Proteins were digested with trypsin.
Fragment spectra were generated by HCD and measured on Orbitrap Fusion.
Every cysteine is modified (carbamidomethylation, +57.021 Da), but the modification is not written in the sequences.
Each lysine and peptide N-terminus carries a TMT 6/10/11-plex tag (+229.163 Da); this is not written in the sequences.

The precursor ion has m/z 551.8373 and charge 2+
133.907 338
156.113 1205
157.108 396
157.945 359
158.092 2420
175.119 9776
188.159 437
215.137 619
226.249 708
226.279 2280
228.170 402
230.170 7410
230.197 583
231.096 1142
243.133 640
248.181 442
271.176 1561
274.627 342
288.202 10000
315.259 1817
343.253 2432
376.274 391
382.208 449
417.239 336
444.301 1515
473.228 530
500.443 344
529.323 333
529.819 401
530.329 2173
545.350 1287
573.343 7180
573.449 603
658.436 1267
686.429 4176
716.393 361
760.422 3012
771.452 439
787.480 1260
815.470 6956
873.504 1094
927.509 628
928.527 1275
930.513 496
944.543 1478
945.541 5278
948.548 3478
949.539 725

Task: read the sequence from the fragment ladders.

A neutral mass of 1101.660 Da follows from the precursor at m/z 551.8373 with charge 2+.

From a start of water plus a proton (19.018), the y ions read from the C-terminal end:
y1 175.119: +156.101 = R
y2 288.202: +113.083 = L/I
y4 530.329: +242.127 = possibly E + L/I
y6 760.422: +230.093 = possibly E + T, or M + V
What remains between the final y ion and the whole peptide (MH+)? 342.25 = L/I with the terminal +229.16

From the N-terminus, the b series, with one proton (1.007) as its origin:
b1 343.253: +342.246 = L/I with the terminal +229.16
b2 444.301: +101.048 = T
b3 573.343: +129.042 = E
b4 686.429: +113.086 = L/I
b5 815.470: +129.041 = E
From the last b ion to the whole peptide (MH+ - H2O): 269.19 = possibly L/I + R

The matched peptide reads ITEIELR and has a calculated mass of 1101.660 Da. Caveat: nothing in these steps tells L from I.

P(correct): 98%
Assigned peaks:
y1-H2O	157.108
y1-NH3	158.092
y1	175.119
internal-EI-CO	215.137
cleaved tag	230.170
internal-TE	231.096
internal-EI	243.133
y2-NH3	271.176
y2	288.202
a1	315.259
b1	343.253
b2	444.301
y4	530.329
a3	545.350
b3	573.343
a4	658.436
b4	686.429
y6	760.422
a5	787.480
b5	815.470